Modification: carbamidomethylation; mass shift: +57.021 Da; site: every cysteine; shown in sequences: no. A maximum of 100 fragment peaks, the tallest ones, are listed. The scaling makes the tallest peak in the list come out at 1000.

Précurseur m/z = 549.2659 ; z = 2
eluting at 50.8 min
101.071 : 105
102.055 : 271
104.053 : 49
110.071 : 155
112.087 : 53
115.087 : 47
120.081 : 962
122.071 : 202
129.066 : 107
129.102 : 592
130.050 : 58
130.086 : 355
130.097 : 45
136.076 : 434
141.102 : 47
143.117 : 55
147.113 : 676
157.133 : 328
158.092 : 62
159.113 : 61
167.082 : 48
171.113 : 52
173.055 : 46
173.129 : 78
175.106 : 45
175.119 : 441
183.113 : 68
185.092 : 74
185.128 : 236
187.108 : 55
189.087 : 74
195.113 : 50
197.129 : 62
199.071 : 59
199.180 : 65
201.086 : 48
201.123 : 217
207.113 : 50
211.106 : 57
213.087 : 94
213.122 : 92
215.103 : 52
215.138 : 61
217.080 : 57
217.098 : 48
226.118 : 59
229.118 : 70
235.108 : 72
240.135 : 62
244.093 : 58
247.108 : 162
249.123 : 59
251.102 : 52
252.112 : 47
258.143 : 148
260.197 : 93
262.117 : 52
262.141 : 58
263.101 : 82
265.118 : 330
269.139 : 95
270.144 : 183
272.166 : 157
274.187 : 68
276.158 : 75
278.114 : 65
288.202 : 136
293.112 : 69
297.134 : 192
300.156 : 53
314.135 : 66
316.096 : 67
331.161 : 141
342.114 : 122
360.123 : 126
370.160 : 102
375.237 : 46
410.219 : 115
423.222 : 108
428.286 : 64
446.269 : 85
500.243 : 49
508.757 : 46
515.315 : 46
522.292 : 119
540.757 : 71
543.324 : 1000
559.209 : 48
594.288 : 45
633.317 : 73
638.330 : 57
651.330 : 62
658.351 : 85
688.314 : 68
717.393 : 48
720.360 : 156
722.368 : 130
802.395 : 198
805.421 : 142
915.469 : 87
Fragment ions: 175.119 (y1 +R); 274.187 (y2 +V); 375.237 (y3 +T); 446.269 (y4 +A); 543.324 (y5 +P); 272.166 (y5^2); 658.351 (y6 +D); 805.421 (y7 +F); 293.112 (b2 +EY); 158.092 (y1-NH3); 102.055 (a1); 265.118 (a2); 540.757 (p-NH3^2); 270.144 (int. PAT); 112.087 (immonium R-NH3); 120.081 (immonium F); 136.076 (immonium Y)
Likeliest peptide: EYFDPATVR, near certain
Calculated monoisotopic mass: 1096.5189 Da; Precursor error: -1.5 ppm; Backbone bonds with an ion: 7 of 8; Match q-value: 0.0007; Organism: Homo sapiens

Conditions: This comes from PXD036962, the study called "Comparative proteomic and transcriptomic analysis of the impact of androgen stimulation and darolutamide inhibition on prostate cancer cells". This sample is of Homo sapiens origin. The proteins underwent trypsin digestion. For these measurements the instrument was Q Exactive Plus and fragmentation was done by HCD.